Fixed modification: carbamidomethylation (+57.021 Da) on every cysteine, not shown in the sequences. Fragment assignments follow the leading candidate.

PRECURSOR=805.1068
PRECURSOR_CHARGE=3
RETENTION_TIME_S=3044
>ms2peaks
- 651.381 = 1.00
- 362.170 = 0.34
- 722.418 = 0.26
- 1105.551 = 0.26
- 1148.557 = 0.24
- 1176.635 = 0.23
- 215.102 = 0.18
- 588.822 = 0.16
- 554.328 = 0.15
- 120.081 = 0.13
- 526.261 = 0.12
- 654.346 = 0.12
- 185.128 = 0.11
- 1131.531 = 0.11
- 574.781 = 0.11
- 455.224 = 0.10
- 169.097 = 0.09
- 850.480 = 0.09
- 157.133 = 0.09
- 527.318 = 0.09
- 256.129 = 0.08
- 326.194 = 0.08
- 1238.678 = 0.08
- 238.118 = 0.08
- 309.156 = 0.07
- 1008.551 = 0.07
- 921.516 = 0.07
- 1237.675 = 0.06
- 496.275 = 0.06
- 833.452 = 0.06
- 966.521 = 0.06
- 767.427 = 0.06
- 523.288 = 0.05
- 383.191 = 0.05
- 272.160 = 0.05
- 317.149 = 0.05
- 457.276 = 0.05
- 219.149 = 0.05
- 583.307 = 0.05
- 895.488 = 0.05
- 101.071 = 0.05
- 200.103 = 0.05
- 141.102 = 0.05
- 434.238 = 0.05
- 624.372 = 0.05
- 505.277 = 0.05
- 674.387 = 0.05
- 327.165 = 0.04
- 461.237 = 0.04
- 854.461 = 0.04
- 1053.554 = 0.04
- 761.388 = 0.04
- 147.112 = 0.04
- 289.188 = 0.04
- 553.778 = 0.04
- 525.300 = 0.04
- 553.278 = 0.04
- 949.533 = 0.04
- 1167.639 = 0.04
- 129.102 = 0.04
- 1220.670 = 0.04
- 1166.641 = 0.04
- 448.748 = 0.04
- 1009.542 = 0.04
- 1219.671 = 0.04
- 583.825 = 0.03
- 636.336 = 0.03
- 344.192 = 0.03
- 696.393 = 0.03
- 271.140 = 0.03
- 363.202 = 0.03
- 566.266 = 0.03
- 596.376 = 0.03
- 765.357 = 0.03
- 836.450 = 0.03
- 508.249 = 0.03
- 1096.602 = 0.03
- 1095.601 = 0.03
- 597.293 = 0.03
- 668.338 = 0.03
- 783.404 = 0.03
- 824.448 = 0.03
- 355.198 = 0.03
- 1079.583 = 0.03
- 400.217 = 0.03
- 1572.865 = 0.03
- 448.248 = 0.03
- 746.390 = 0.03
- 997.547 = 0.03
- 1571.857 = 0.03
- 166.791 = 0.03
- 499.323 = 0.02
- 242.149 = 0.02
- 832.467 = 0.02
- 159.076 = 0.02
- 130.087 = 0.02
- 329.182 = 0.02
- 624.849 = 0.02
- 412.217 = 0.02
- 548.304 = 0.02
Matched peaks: 101.071 imm Q, 129.102 y1-H2O+, 130.087 y1-NH3+, 141.102 internal-AP-CO, 147.112 y1+, 157.133 a2+, 159.076 internal-AS, 169.097 internal-AP, 185.128 b2+, 200.103 internal-QA, 238.118 internal-PAS-H2O, 242.149 internal-IQ, 256.129 internal-PAS, 271.140 internal-QAA, 272.160 b3+, 289.188 y3+, 326.194 y7++, 327.165 internal-APAS, 329.182 internal-SIQ, 363.202 internal-APPP, 383.191 internal-PEGV, 400.217 internal-SIQA, 434.238 internal-PPPAA, 455.224 internal-PASAQ, 457.276 y5+, 496.275 internal-PEGVL, 505.277 internal-PPPAAA, 526.261 internal-PASAQA, 554.328 y6+, 583.307 internal-PEGVLS, 588.822 y13++, 636.336 b7-H2O+, 651.381 y7+, 654.346 b7+, 722.418 y8+, 767.427 b8+, 833.452 y9-NH3+, 836.450 b9-H2O+, 850.480 y9+, 854.461 b9+, 921.516 y10+, 949.533 b10-H2O+, 1008.551 y11+, 1079.583 y12+, 1095.601 b11+, 1096.602 b11+ isotope, 1166.641 b12+, 1167.639 b12+ isotope, 1176.635 y13+, 1219.671 b13-H2O+, 1220.670 b13-H2O+ isotope, 1237.675 b13+, 1238.678 b13+ isotope
Sequence: ALSPEGVLSIQAAPASAQAPPPAAAK
Probability: 0.99
PTMs: none | Formula: C107H177N29O34 | Error: -1.1 ppm | Cleavages seen: 18 of 25 | Protein match: Heat shock protein beta-6 (HSPB6, O14558) | Neutral mass: 2412.299 Da | Order not shown by the fragments: A1-L2, P4-V7, I10-Q11, P22-A23

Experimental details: Organism: Homo sapiens. The sample: clinical group: histologically normal; time: adult; material: esophagus; extract: SDS-PAGE gel protein fractionation; method: gel fractionation, LTQ Orbitrap Velos; fraction: 03. The experiment used HCD for fragmentation.